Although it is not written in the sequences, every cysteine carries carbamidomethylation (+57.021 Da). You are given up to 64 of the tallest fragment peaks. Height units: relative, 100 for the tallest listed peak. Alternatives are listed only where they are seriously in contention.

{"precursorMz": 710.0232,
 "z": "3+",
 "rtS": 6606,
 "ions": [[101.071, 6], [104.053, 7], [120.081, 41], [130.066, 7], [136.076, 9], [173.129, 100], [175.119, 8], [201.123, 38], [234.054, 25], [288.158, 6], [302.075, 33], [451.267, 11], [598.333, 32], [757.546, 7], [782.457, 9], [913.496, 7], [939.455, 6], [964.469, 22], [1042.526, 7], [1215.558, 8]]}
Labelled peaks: [(175.119, "y(1) +R"), (451.267, "y(3) +YL"), (598.333, "y(4) +F"), (782.457, "y(6) +AL"), (913.496, "y(7) +M"), (1042.526, "y(8) +E"), (964.469, "y(16)²⁺"), (201.123, "b(2) +TV"), (288.158, "b(3) +S"), (939.455, "b(9)"), (1215.558, "b(11) +FE"), (173.129, "a(2)"), (104.053, "immonium M"), (120.081, "immonium F"), (136.076, "immonium Y")]
Peptide: TVSALSHNEFEMALFYLR, 99%
Modified residues: none | Chemical formula: C97H146N24O28S | Precursor error: +0.9 ppm | Cleavages seen: 9 of 17 | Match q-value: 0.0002 | Observed mass: 2127.048 Da | Stretches of unproven order: T1-V2, A4-E9, A13-L14, Y16-L17

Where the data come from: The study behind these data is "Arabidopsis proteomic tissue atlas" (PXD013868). Organism(s): Arabidopsis thaliana. Protein digestion was performed with trypsin. Setup: Q Exactive HF, HCD.